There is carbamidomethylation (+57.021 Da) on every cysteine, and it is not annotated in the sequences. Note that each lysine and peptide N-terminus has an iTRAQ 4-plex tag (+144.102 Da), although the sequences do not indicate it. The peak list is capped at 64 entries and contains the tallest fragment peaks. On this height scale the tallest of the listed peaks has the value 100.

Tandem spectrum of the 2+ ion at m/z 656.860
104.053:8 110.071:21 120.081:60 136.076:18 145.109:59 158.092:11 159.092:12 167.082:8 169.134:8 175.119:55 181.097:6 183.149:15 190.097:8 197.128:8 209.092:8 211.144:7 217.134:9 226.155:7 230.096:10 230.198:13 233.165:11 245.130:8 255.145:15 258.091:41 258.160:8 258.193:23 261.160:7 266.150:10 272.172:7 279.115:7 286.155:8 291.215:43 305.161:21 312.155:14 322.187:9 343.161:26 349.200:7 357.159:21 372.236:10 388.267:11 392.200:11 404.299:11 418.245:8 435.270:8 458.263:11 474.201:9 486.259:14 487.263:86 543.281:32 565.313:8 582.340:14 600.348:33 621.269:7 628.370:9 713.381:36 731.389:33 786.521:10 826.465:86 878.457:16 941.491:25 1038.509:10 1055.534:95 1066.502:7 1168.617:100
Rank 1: INDIMFLFR
Confidence in the match: 99%
Modifications: only the fixed ones
Elemental formula: C59[13C]3H97N14[15N]O14S
Calculated mass: 1311.7131 Da
Protein: WD repeat-containing protein 64 (Wdr64, Q9D565)
Peak identities: 1055.534 -> y8, 487.263 -> b3, 826.465 -> y6, 120.081 -> Imm-F, 145.109 -> cleaved tag, 175.119 -> y1, 713.381 -> y5, 731.389 -> b5, 600.348 -> b4, 343.161 -> int(NDI), 941.491 -> y7, 258.193 -> b1, 305.161 -> y2-NH3, 878.457 -> b6, 582.340 -> y4, 230.198 -> a1, 158.092 -> y1-NH3, 392.200 -> int(IMF), 233.165 -> int(FL-CO), 372.236 -> b2, 1038.509 -> y8-NH3, 474.201 -> int(NDIM), 322.187 -> y2, 245.130 -> int(IM), 565.313 -> y4-NH3, 104.053 -> Imm-M, 418.245 -> y3-NH3, 435.270 -> y3, 279.115 -> int(MF), 261.160 -> int(FL)

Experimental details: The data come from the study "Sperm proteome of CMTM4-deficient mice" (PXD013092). Species of origin: Mus musculus. Sample details: material: sperm; itraq mix: Cmtm4 knockout and wild type. Peptides were produced with trypsin as the protease. Acquisition was done on Q Exactive.